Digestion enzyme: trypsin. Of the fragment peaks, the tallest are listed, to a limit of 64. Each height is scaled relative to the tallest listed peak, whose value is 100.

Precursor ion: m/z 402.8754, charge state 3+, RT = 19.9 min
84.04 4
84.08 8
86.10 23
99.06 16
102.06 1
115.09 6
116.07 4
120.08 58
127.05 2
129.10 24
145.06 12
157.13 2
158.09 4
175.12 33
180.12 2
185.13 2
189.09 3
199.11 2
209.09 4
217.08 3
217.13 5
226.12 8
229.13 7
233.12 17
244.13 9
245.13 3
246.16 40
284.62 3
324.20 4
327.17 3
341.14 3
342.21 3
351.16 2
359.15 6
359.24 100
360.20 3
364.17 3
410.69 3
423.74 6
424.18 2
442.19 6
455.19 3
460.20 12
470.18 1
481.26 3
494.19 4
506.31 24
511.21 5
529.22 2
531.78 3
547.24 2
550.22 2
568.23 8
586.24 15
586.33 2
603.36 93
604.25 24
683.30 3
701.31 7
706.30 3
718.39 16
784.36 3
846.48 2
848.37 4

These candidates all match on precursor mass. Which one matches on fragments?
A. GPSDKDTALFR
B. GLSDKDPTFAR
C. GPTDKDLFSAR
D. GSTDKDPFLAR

D
A count of matched b and y ions gives 4 for A, 2 for B, 2 for C and 16 for D.

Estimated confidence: 99%
Annotation:
- y1+, 175.12
- y2+, 246.16
- y3+, 359.24
- y3++, 180.12
- y4+, 506.31
- y5+, 603.36
- y6+, 718.39
- y7+, 846.48
- y7++, 423.74
- y8++, 481.26
- y9++, 531.78
- b2+, 145.06
- b6+, 604.25
- b7+, 701.31
- b7++, 351.16
- b8+, 848.37
- y1-NH3+, 158.09
- y2-NH3+, 229.13
- y3-NH3+, 342.21
- y5-NH3+, 586.33
- b2-H2O+, 127.05
- b6-H2O+, 586.24
- b7-H2O+, 683.30
- int LA-CO, 157.13
- int LA, 185.13
- int ST, 189.09
- int TD, 217.08
- int PF-CO, 217.13
- int DK, 244.13
- int PF, 245.13
- int DKD, 359.15
- int TDKD, 460.20
- imm K-NH3, 84.08
- imm L/I, 86.10
- imm F, 120.08